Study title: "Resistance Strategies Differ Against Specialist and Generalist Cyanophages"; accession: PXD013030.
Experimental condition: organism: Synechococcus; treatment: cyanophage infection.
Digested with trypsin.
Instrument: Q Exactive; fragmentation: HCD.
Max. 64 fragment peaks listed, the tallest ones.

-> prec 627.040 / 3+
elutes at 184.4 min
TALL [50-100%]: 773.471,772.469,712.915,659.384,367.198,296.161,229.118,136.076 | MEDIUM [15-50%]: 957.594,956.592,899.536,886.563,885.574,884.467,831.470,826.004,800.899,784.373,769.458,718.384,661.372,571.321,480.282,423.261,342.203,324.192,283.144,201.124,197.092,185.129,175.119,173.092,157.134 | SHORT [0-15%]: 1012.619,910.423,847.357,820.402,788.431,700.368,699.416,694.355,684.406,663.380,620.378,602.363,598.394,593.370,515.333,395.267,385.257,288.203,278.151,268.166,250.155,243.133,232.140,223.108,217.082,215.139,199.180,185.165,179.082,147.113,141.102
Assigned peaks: b2 at 229.118; y13++ at 712.915; a2 at 201.124; y14++ at 769.458; y15++ at 826.004; y5 at 571.321; b3 at 342.203; y1 at 175.119; y8 at 899.536; b3-H2O at 324.192; y9 at 1012.619; y2 at 288.203; y3 at 385.257; y6 at 699.416; y11++ at 620.378; y12++ at 684.406
Putative IDs:
1. VELLGQNLLSLKGEPLR - very strong, 99%
Modified residues: none | Formula: C84H147N23O25 | Intensity explained: 29% | Bond coverage: 12 of 16 | Order taken from the database: V1-E2, N7-L8, S10-L11, G13-E14